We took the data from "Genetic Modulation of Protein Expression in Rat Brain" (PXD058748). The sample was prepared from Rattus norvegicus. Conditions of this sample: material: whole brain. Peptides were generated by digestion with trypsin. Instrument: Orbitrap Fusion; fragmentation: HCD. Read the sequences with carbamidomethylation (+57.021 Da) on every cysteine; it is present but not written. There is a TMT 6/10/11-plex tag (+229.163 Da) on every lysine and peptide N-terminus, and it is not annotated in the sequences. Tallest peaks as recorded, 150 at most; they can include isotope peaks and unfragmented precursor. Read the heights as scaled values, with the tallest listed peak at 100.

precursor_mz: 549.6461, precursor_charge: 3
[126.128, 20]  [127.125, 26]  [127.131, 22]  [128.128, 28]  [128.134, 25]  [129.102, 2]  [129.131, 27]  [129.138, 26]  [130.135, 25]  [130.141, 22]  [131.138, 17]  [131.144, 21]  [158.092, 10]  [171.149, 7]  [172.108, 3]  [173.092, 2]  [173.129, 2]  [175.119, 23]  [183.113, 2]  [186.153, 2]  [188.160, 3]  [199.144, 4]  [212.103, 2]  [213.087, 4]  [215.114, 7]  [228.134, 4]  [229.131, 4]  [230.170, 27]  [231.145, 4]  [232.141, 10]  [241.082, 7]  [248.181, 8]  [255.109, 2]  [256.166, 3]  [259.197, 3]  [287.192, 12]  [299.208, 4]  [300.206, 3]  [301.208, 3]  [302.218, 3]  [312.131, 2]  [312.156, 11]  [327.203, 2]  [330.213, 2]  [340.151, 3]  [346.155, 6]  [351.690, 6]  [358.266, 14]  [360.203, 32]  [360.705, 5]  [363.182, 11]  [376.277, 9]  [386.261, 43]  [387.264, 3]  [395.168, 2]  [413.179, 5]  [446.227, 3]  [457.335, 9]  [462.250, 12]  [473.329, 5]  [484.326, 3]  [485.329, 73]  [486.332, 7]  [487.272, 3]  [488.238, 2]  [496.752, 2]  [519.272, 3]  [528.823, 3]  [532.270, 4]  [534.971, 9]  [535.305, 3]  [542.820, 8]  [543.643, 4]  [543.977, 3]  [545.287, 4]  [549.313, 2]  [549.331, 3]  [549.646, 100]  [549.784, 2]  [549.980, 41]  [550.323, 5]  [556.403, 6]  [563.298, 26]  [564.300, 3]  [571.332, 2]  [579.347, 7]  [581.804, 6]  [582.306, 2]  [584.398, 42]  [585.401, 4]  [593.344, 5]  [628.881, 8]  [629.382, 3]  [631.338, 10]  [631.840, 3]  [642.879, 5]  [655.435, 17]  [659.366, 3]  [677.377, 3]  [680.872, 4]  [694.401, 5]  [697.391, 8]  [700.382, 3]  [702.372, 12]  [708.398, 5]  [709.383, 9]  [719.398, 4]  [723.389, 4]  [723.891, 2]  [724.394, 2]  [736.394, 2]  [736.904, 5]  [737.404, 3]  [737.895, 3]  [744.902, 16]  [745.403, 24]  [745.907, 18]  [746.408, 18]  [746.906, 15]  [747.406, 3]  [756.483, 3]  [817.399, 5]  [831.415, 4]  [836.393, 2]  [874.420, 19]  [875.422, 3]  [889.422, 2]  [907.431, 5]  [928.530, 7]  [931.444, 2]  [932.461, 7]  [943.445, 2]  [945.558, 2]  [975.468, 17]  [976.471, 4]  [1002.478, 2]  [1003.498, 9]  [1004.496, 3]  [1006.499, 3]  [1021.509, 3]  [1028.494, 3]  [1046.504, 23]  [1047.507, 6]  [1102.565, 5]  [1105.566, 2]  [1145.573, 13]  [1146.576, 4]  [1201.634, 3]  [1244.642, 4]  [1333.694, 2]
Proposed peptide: GVVVATGDRTVMGR (0.99)
Modifications: only the fixed ones
Elemental formula: C66[13C]4H124N21[15N]O21S
Theoretical neutral mass: 1645.9137 Da
Bond coverage: 12 of 13
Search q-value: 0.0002
Source protein: Sodium/potassium-transporting ATPase subunit alpha-3 (Atp1a3, P06687)
Protein positions: 246-259
Species: Rattus norvegicus
Measured neutral mass: 1645.916 Da
Annotated peaks: 126.128: reporter ion | 127.125: reporter ion | 127.131: reporter ion | 128.128: reporter ion | 128.134: reporter ion | 129.131: reporter ion | 129.138: reporter ion | 130.135: reporter ion | 130.141: reporter ion | 131.138: reporter ion | 131.144: reporter ion | 158.092: y1-NH3 | 171.149: internal VV-CO | 173.092: internal AT | 175.119: y1 | 199.144: internal VV | 215.114: y2-NH3 | 230.170: intact tag | 232.141: y2 | 259.197: a1 | 287.192: b1 | 346.155: y3-NH3 | 351.690: y6-NH3++ | 358.266: a2 | 360.203: y6++ | 360.705: y6++ isotope | 363.182: y3 | 386.261: b2 | 387.264: b2 isotope | 446.227: y8++ | 457.335: a3 | 462.250: y4 | 485.329: b3 | 486.332: b3 isotope | 488.238: y9-NH3++ | 496.752: y9++ | 532.270: y10++ | 542.820: b9++ | 543.643: precursor-H2O+++ | 543.977: precursor-H2O+++ isotope | 545.287: y5-H2O | 549.646: precursor+++ | 549.980: precursor+++ isotope | 556.403: a4 | 563.298: y5 | 564.300: y5 isotope | 581.804: y11++ | 582.306: y11++ isotope | 584.398: b4 | 585.401: b4 isotope | 593.344: b10++ | 631.338: y12++ | 631.840: y12++ isotope | 642.879: b11++ | 655.435: b5 | 680.872: y13++ | 702.372: y6-NH3 | 708.398: b12++ | 719.398: y6 | 736.904: b13++ | 737.404: b13++ isotope | 756.483: b6 | 817.399: y7-NH3 | 874.420: y8-NH3 | 875.422: y8-NH3 isotope | 928.530: b8 | 975.468: y9-NH3 | 976.471: y9-NH3 isotope | 1046.504: y10-NH3 | 1047.507: y10-NH3 isotope | 1145.573: y11-NH3 | 1146.576: y11-NH3 isotope | 1244.642: y12-NH3